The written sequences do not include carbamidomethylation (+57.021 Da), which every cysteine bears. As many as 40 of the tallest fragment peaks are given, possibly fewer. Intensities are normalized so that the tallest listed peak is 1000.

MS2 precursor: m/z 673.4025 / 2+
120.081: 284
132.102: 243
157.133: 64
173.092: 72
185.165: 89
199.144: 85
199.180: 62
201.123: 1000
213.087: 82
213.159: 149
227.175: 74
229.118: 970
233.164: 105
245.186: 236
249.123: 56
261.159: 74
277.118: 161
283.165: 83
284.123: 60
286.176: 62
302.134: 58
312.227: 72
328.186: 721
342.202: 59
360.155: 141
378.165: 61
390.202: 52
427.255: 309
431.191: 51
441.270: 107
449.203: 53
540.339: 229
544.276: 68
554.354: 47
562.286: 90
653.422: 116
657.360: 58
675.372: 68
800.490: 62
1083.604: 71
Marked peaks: 201.123 [a2] | 229.118 [b2] | 328.186 [b3] | 427.255 [b4] | 120.081 [imm(F)] | 132.102 [y1] | 245.186 [y2] | 540.339 [b5] | 277.118 [internal-FE] | 213.159 [internal-LV] | 360.155 [internal-FET-18] | 653.422 [b6] | 233.164 [internal-LF-28] | 185.165 [internal-LV-28] | 199.144 [internal-VV] | 261.159 [internal-LF] | 227.175 [y2-18] | 312.227 [internal-LVV] | 173.092 [internal-TA] | 1083.604 [b10-18] | 675.372 [y6-18] | 800.490 [b7] | 286.176 [internal-TAL] | 378.165 [internal-FET] | 284.123 [internal-ETA-18] | 302.134 [internal-ETA] | 249.123 [internal-FE-28] | 449.203 [internal-FETA] | 390.202 [internal-LFE]
Best match: DLVVLLFETALL, high, 99%
Chemical formula: C65H108N12O18; Intensity explained: 88%; From protein: Heat shock protein 90 (bma-hsp-90, A0A0H5S7Y7); Protein's organism: Brugia malayi

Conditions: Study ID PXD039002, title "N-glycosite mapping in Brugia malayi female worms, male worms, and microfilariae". The sample under study is from Brugia malayi. Sample details: material: whole worms; time: adult female; treatment: PNGase F deglycosylation in 18O water; extract: total tryptic peptides (no enrichment). Proteolysis was carried out with trypsin. Run on Q Exactive, fragmented with HCD.